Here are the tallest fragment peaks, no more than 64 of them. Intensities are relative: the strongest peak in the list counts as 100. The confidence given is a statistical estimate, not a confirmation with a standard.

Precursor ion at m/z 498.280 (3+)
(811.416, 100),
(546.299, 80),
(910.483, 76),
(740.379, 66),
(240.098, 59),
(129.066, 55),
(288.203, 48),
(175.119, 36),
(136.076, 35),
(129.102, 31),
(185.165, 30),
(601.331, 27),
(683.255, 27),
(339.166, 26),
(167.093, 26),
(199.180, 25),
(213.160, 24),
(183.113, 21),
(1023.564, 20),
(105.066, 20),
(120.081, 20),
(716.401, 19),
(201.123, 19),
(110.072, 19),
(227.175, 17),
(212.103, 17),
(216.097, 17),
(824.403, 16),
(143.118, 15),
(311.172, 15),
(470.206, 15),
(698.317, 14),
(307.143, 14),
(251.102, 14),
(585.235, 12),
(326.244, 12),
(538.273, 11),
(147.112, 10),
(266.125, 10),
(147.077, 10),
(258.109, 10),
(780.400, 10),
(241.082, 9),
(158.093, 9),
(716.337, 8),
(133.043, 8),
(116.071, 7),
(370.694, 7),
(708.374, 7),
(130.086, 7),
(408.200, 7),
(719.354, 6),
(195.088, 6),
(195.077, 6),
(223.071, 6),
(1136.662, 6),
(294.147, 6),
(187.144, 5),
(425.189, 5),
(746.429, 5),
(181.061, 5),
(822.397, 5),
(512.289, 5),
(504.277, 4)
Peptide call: EQVLIVAH(+57.02)GNSLR
Match probability: 0.75
Also possible: other (confidence 0.25)
Peak identities: y7 811.42; y5 546.30; y8 910.48; y6 740.38; b2-H2O 240.10; y2 288.20; y1 175.12; internal-VL-CO 185.17; b3-H2O 339.17; internal-LI-CO 199.18; internal-VL 213.16; internal-SL-H2O 183.11; y9 1023.56; internal-SL 201.12; H immonium 110.07; internal-LI 227.18; internal-VLI 326.24; internal-AH(+57.02) 266.13; b2 258.11; b2-NH3 241.08; y1-NH3 158.09; y6²⁺ 370.69; y10 1136.66; y9²⁺ 512.29

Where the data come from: The specimen is from Schistosoma mansoni. Adult worms perfused from mice at 45 days, fixed in RNAlater, microdissected; sonicated, RapiGest denaturation, reduction/alkylation, trypsin digestion; nano-LC-MS/MS DDA on Q Exactive HF, Orbitrap Fusion (CID/HCD) or Q Exactive (geLC). Recorded for this sample: material: esophageal fragment; time: adult, 45 days after mouse infection. Peptides were produced with trypsin as the protease.